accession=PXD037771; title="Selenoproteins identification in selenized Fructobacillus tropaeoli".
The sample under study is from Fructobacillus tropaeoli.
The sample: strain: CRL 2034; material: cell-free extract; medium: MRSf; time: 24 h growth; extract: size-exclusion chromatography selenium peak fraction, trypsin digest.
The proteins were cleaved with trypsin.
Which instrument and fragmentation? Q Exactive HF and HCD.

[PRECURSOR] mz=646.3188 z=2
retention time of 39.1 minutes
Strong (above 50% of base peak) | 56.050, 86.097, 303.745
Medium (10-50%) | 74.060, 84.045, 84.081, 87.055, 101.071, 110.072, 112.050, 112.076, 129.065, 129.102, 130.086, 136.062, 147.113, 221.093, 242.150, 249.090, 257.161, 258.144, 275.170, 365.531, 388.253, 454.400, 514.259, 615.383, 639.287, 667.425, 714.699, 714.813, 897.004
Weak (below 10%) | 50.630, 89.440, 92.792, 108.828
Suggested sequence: M[+15.9949]TNNAENILQK
Conf.: 0.99
Mods: oxidation on M1; Molecular formula: C52H90N16O20S; Calculated mass: 1290.6238 Da; Error: -0.6 ppm; Cleavages seen: 5 of 10; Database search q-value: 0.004; Protein's organism: Fructobacillus tropaeoli
Peak assignments:
74.06: immonium T
84.05: immonium E-H2O
84.08: immonium K-NH3
86.10: immonium L/I
87.06: immonium N
101.07: immonium Q
129.10: y1-H2O
130.09: y1-NH3
147.11: y1
221.09: a2
242.15: LQ internal
249.09: b2
257.16: y2-H2O
258.14: y2-NH3
275.17: y2
388.25: y3
615.38: y5